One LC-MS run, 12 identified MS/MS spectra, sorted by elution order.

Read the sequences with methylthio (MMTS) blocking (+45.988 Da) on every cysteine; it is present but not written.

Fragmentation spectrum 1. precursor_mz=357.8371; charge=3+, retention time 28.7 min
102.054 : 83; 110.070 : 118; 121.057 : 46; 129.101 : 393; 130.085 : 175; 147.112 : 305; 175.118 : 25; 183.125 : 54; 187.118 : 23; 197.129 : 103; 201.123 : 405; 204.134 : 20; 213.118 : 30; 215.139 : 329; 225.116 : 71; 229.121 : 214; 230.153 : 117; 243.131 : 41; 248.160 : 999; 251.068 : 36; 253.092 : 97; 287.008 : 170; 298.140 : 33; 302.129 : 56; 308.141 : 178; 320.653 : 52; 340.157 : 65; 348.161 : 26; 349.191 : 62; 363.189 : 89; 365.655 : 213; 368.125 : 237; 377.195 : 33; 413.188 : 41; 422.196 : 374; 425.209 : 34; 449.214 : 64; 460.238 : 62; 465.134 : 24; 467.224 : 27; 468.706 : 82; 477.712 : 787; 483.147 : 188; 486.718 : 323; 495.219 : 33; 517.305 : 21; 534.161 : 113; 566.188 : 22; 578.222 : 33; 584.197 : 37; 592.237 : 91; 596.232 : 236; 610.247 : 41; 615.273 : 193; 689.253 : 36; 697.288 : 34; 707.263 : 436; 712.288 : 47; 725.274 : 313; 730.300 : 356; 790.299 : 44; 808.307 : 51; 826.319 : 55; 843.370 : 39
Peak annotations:
imm E	102.054
imm H	110.070
y1-18	129.101
y1-17	130.085
y1	147.112
a2	201.123
b2	229.121
y2-18	230.153
y2	248.160
int DH	253.092
y5^2+	308.141
y3	363.189
y6^2+	365.655
y7-18^2+	413.188
y7^2+	422.196
y8-18^2+	477.712
int DHDD	483.147
y8^2+	486.718
int ELDH	495.219
y5	615.273
y6-18	712.288
y6	730.300
First choice: VELDHDDTK [near certain, 99%]
Backbone bonds with an ion: 7 of 8
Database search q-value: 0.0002
Taxon: Heligmosomoides polygyrus
Observed mass: 1070.489 Da

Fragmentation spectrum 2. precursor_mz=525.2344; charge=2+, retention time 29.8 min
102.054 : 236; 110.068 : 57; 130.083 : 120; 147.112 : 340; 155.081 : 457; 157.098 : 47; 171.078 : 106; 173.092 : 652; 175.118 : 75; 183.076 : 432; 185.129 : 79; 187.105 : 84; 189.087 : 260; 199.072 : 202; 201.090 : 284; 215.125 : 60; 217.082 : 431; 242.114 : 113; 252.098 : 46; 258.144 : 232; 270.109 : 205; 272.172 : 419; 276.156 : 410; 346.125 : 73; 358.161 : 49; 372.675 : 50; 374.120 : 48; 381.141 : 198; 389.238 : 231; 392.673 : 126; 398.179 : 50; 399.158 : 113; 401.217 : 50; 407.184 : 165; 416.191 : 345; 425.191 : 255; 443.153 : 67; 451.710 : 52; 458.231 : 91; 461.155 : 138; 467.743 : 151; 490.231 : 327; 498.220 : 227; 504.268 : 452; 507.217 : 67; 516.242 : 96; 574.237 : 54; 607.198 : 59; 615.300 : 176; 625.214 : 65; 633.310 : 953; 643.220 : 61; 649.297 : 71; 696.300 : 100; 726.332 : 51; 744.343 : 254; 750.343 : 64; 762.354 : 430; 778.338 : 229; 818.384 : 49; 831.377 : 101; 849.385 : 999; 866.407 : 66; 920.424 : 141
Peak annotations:
a1	102.054
y1	147.112
a2	173.092
b2-18	183.076
int SE-28	189.087
int SE-18	199.072
b2	201.090
int SE	217.082
y2-18	258.144
b3-18	270.109
y2	276.156
int SEE	346.125
int EDI	358.161
y6-18^2+	372.675
int EED	374.120
y3	389.238
y7-18^2+	416.191
y8-18^2+	451.710
int SEED	461.155
y4	504.268
y5-18	615.300
y5	633.310
b6-18	643.220
y6-18	744.343
y6	762.354
y7-18	831.377
y7	849.385
y8	920.424
First choice: EASEEDIEK [near certain, 99%]
Backbone bonds with an ion: 8 of 8
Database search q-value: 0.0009
Taxon: Heligmosomoides polygyrus
Observed mass: 1048.454 Da

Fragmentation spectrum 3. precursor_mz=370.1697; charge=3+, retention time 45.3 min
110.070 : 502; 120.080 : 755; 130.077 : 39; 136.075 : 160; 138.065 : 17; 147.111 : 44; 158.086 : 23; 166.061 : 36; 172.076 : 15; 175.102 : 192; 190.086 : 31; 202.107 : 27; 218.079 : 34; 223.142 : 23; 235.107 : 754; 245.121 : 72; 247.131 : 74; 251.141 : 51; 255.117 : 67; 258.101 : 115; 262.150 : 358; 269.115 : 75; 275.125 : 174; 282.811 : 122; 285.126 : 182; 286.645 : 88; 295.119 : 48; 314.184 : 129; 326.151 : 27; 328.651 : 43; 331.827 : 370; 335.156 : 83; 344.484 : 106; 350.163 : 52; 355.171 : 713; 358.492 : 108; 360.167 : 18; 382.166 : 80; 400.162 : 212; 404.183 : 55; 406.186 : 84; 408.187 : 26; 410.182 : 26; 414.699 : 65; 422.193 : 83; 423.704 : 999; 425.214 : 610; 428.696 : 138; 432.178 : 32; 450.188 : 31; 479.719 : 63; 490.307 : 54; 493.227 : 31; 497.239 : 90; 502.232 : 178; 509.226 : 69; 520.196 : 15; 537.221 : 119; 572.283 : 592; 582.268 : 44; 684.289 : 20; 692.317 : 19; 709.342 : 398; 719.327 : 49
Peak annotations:
imm H	110.070
imm F	120.080
imm Y	136.075
a2	235.107
y2-17	245.121
int HH-28	247.131
y2	262.150
b4^2+	269.115
int HH	275.125
y4^2+	286.645
y7^3+	331.827
y5^2+	355.171
b3	400.162
y3-17	408.187
y6-18^2+	414.699
int FHH	422.193
y6^2+	423.704
y3	425.214
y7^2+	497.239
a4	509.226
b4	537.221
y4	572.283
b5	684.289
y5-17	692.317
y5	709.342
First choice: DFHHFYSR [near certain, 99%]
Backbone bonds with an ion: 6 of 7
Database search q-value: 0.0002
Taxon: Heligmosomoides polygyrus
Observed mass: 1107.487 Da

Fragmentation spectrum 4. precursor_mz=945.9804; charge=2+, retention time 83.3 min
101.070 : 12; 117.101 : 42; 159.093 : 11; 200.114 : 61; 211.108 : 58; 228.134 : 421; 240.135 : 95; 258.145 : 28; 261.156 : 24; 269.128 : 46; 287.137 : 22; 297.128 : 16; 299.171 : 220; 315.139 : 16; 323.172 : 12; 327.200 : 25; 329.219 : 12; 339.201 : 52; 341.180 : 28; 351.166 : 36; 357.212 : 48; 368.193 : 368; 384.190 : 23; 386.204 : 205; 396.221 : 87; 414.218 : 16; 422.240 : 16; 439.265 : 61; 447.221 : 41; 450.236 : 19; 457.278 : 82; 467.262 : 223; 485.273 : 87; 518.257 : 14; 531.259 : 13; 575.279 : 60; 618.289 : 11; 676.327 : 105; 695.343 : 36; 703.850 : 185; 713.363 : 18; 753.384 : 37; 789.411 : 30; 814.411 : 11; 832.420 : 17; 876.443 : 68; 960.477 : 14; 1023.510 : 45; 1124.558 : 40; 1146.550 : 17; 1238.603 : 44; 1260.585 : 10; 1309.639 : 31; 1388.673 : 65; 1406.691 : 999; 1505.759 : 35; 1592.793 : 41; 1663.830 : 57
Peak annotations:
imm Q	101.070
b2-17	211.108
b2	228.134
int ASV-18	240.135
int ASV	258.145
y2	261.156
int QAS	287.137
b3	299.171
b4-18	368.193
int PANT	384.190
b4	386.204
y4	447.221
a5	457.278
b5-18	467.262
b5	485.273
y5	518.257
int PANTF	531.259
y6	575.279
int PANTFS	618.289
y7	676.327
y14-17^2+	695.343
y14^2+	703.850
y15^2+	753.384
y8	789.411
y17^2+	832.420
y9	876.443
y10	1023.510
y11	1124.558
y12	1238.603
y13	1309.639
y14-18	1388.673
y14	1406.691
y15	1505.759
y16	1592.793
y17	1663.830
First choice: VQASVPANTFSITGAGENK [near certain, 99%]
Backbone bonds with an ion: 15 of 18
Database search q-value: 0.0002
Observed mass: 1889.946 Da

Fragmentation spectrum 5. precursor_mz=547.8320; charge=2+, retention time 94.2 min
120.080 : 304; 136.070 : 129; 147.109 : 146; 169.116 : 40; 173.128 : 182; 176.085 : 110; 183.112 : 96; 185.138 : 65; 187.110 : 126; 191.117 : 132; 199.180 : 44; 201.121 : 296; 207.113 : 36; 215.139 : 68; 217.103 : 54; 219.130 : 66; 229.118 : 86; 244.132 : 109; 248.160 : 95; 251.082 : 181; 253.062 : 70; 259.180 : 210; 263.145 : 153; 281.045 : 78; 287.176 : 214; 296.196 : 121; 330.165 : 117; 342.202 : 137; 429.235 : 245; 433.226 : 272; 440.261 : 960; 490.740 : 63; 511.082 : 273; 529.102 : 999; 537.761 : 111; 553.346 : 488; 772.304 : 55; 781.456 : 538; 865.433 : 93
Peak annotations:
a2	173.128
b2-18	183.112
b2	201.121
b3-18	296.196
int TLD	330.165
int LDI	342.202
b4	429.235
y4	440.261
y5	553.346
y7	781.456
First choice: VTLDIIPPAR [near certain, 99%]
Backbone bonds with an ion: 5 of 9
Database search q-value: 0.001
Taxon: Heligmosomoides polygyrus
Observed mass: 1093.649 Da

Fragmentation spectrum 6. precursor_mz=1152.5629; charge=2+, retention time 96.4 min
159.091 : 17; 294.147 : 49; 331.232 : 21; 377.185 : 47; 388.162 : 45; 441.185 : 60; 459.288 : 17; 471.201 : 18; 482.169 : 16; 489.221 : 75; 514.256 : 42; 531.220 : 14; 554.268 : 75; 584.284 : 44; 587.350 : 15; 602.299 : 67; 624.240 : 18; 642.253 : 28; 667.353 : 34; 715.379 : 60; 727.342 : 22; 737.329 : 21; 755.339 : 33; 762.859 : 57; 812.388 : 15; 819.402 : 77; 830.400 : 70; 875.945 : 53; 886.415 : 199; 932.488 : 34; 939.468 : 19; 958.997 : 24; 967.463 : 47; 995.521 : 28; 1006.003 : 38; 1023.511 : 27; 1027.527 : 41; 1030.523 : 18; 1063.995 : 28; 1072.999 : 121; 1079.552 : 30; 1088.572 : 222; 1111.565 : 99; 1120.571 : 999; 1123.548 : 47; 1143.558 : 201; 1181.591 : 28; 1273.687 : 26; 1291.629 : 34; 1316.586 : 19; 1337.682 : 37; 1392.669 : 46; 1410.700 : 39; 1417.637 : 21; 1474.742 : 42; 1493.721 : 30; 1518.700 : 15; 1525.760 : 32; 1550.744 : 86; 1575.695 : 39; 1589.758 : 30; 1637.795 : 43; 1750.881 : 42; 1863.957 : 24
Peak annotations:
y2	294.147
y3-64	377.185
b3	388.162
y3	441.185
b4-18	471.201
y4	554.268
b5-18	584.284
b5	602.299
y5	667.353
b6	715.379
b14^2+	762.859
b7-18	812.388
b15^2+	819.402
b7	830.400
b16^2+	875.945
b17^2+	932.488
a8	939.468
y17^2+	958.997
b8	967.463
y18-64^2+	995.521
b18^2+	1006.003
y18^2+	1027.527
p-64^2+	1120.571
b10	1123.548
y10	1181.591
y12-64	1273.687
y12	1337.682
b13-18	1392.669
y13	1474.742
y14	1589.758
b15	1637.795
b16	1750.881
b17	1863.957
First choice: SYHTLIDHGVSAENIILM[Oxidation]M[Oxidation]K [very likely, 90%]
Backbone bonds with an ion: 12 of 19
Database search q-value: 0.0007
Observed mass: 2303.111 Da

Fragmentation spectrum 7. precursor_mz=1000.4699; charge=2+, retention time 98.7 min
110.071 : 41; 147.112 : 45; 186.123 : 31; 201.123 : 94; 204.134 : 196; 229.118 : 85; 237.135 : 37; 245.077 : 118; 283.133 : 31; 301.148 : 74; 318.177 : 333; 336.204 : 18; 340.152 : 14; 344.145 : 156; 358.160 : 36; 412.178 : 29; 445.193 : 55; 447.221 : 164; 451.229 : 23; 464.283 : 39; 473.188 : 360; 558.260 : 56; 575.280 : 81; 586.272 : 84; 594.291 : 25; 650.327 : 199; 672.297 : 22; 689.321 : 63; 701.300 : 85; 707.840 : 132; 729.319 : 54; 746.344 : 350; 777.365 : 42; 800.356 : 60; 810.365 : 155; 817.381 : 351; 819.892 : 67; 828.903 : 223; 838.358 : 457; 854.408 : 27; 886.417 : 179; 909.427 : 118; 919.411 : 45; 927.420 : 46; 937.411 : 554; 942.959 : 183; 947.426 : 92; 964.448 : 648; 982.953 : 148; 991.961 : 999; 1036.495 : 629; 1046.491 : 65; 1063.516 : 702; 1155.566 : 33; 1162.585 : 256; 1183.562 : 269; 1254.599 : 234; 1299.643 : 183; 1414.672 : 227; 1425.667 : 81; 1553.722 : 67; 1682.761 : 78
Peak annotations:
imm H	110.071
y1	147.112
y2-18	186.123
a2	201.123
y2	204.134
b2	229.118
int HV	237.135
int DE	245.077
y3-17	301.148
y3	318.177
int HVV	336.204
int LDE-18	340.152
b3	344.145
int LDE	358.160
a4	445.193
y4	447.221
int DHVV	451.229
b4	473.188
y5	575.280
b5	586.272
y12^2+	650.327
y6-17	672.297
y6	689.321
b6	701.300
y13^2+	707.840
y7-17	729.319
y7	746.344
b14^2+	777.365
y8-17	800.356
a7	810.365
y8	817.381
y15-18^2+	819.892
y15^2+	828.903
b7	838.358
y16^2+	886.417
b8-18	919.411
b17^2+	927.420
y17^2+	942.959
y9-17	947.426
y9	964.448
p-17^2+	991.961
b9	1036.495
y10-17	1046.491
y10	1063.516
a10	1155.566
y11	1162.585
b10	1183.562
b11	1254.599
y12	1299.643
y13	1414.672
b13	1425.667
b14	1553.722
b15	1682.761
First choice: DLDEIDHVVFAGNQENGK [near certain, 99%]
Backbone bonds with an ion: 17 of 17
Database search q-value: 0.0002
Taxon: Heligmosomoides polygyrus
Observed mass: 1998.925 Da

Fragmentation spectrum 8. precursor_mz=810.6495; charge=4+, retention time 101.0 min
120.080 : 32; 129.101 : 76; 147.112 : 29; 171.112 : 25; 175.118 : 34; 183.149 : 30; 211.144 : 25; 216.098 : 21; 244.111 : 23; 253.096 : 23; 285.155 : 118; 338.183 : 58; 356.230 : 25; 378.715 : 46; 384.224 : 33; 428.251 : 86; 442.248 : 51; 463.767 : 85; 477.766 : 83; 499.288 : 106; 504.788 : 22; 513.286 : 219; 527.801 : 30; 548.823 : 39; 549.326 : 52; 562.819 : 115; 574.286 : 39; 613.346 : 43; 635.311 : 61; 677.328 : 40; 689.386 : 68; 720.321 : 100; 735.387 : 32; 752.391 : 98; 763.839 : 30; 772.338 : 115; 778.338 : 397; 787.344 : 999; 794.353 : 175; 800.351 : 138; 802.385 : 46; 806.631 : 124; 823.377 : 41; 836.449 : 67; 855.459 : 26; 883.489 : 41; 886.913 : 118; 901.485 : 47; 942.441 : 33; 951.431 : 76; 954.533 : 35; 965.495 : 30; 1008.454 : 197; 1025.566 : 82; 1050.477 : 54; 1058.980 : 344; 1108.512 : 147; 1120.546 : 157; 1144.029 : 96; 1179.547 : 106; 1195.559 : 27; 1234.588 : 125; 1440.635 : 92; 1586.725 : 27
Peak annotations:
imm F	120.080
y1-18	129.101
y1	147.112
y3-18	356.230
b8^2+	442.248
b9^2+	477.766
b10^2+	513.286
b11^2+	562.819
b5	574.286
b12^2+	613.346
y6	689.386
y12^2+	720.321
y7	836.449
b8	883.489
b9	954.533
y8	965.495
b10	1025.566
y10	1195.559
y13	1586.725
First choice: KDSDKPIVAAVTNEGKFPM[Oxidation]DDEFSVENLK [very likely, 90%]
Backbone bonds with an ion: 13 of 28
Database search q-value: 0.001
Taxon: Heligmosomoides polygyrus
Observed mass: 3238.569 Da

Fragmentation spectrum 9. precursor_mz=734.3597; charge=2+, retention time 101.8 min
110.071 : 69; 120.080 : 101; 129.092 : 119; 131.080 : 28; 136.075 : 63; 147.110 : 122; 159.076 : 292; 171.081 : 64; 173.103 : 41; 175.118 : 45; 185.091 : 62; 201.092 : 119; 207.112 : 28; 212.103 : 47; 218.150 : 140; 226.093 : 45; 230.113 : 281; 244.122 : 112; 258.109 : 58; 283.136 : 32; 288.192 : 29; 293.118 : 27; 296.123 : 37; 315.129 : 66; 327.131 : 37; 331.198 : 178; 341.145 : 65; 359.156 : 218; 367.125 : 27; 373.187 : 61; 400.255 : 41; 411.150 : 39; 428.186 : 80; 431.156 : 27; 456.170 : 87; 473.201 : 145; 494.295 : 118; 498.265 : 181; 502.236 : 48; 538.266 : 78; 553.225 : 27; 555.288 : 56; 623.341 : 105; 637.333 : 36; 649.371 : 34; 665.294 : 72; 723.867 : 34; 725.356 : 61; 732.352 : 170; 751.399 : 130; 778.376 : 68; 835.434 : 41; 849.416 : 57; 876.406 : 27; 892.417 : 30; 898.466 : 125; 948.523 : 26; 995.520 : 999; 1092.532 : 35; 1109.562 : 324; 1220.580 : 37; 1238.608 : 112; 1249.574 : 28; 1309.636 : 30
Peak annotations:
imm F	120.080
a2	131.080
imm Y	136.075
y1	147.110
b2	159.076
b3-18	212.103
y2	218.150
b3	230.113
int QE	258.109
int AEN	315.129
b4-18	341.145
b4	359.156
int PFQ	373.187
b5-17	456.170
b5	473.201
y4	494.295
y8^2+	498.265
b6-17	553.225
y9^2+	555.288
y5	623.341
int PFQEY	665.294
p-18^2+	725.356
y6	751.399
int PFQEYL	778.376
y7	898.466
y8	995.520
y9-17	1092.532
y9	1109.562
y10	1238.608
y11	1309.636
First choice: TGAENPFQEYLAK [near certain, 99%]
Backbone bonds with an ion: 10 of 12
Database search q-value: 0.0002
Taxon: Heligmosomoides polygyrus
Observed mass: 1466.705 Da

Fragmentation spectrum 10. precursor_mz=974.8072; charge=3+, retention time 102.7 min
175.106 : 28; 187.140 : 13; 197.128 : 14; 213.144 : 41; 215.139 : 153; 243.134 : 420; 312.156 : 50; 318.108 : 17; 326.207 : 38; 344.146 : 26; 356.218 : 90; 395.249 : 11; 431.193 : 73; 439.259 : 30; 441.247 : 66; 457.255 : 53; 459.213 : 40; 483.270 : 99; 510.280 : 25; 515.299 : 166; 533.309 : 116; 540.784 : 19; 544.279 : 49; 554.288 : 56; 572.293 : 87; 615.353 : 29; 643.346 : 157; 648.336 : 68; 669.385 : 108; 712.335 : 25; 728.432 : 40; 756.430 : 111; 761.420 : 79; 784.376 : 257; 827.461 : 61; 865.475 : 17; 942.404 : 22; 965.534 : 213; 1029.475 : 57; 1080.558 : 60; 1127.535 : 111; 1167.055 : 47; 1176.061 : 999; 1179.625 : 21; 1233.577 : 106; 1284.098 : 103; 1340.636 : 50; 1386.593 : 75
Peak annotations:
int PV	197.128
a2	215.139
b2	243.134
int VDP	312.156
int EVD	344.146
b3	356.218
b4-18	439.259
y8^2+	483.270
y9^2+	540.784
b5-18	554.288
b5	572.293
y5	669.385
b8	865.475
y8	965.534
y18^2+	1029.475
y9	1080.558
y20^2+	1127.535
y21-18^2+	1167.055
y21^2+	1176.061
y10	1179.625
y22^2+	1233.577
y23^2+	1284.098
y24^2+	1340.636
First choice: LEITDPPVSESDTETEVDPAQPIHFR [very likely, 90%]
Backbone bonds with an ion: 10 of 25
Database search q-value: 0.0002
Observed mass: 2921.400 Da

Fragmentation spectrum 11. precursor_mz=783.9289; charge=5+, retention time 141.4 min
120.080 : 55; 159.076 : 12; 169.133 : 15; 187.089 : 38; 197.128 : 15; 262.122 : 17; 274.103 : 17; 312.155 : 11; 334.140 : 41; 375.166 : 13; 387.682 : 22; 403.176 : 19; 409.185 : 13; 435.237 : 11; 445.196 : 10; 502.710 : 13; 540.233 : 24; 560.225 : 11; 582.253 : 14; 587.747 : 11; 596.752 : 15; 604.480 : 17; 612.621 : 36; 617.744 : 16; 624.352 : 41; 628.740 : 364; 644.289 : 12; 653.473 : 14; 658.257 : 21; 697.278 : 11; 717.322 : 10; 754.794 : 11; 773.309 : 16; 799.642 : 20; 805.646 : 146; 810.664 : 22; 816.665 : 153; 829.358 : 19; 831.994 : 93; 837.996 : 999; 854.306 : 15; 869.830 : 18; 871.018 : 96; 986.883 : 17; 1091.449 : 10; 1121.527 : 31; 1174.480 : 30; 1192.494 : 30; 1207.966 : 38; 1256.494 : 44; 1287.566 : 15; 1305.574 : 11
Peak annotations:
imm F	120.080
a2	159.076
int VP-28	169.133
int VP	197.128
b3	274.103
y6^2+	387.682
int FFN	409.185
y3	435.237
y7^2+	445.196
y8^2+	502.710
int PPTED	540.233
y9^2+	560.225
y16^3+	658.257
y20^3+	805.646
b7	829.358
y21^3+	837.996
y14^2+	854.306
y22^3+	871.018
y16^2+	986.883
b9	1091.449
b10-18	1174.480
b10	1192.494
y20^2+	1207.966
y21^2+	1256.494
b11-18	1287.566
b11	1305.574
First choice: ADSFFNFFDTIVPPTEDHKNEDDDDDDSHDLM[Oxidation]R [near certain, 99%]
Backbone bonds with an ion: 14 of 32
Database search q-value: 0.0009
Taxon: Heligmosomoides polygyrus
Observed mass: 3914.608 Da

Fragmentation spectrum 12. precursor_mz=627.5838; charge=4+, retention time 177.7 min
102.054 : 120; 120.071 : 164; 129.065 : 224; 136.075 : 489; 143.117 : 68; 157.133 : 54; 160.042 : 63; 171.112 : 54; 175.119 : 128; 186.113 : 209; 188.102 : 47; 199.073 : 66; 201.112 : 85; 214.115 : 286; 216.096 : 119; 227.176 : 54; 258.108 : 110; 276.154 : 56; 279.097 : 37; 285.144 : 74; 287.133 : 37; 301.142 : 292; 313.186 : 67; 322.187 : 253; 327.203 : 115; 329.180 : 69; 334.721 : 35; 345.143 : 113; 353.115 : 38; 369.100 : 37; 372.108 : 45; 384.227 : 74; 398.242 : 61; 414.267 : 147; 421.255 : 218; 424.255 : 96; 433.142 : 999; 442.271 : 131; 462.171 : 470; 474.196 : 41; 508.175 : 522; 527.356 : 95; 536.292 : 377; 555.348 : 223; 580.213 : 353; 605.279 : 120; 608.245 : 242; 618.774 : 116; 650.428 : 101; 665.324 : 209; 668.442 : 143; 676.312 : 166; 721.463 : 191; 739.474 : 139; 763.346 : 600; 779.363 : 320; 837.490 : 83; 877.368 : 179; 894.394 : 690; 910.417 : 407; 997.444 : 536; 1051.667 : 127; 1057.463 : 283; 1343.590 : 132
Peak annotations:
imm E	102.054
imm Y	136.075
a2	143.117
b2	171.112
y1	175.119
int GTG	216.096
int ANT	287.133
int VNV	313.186
y2	322.187
int NVL	327.203
b4	329.180
int AVNV	384.227
int LAVN	398.242
y3	421.255
b5-18	424.255
b5	442.271
a6	527.356
y4	536.292
b6	555.348
b7-18	650.428
y5	665.324
b7	668.442
b8-18	721.463
b8	739.474
y6	779.363
y7-17	877.368
y7	894.394
b11	1051.667
y8	1057.463
y11	1343.590
First choice: LGTGLLLAVNVLANTYDNEDVFR [near certain, 99%]
Backbone bonds with an ion: 16 of 22
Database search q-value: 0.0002
Taxon: Heligmosomoides polygyrus
Observed mass: 2506.306 Da

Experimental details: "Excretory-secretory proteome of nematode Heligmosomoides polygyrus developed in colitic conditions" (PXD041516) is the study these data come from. Sample: Heligmosomoides polygyrus bakeri. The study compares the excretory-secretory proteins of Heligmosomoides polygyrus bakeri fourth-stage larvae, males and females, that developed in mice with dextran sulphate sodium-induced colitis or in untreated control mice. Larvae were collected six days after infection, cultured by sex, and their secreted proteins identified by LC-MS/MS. Experimental condition: material: excretory-secretory products; time: L4 stage (6 days post infection). The peptides result from digestion with trypsin. Instrument used: LTQ Orbitrap Elite.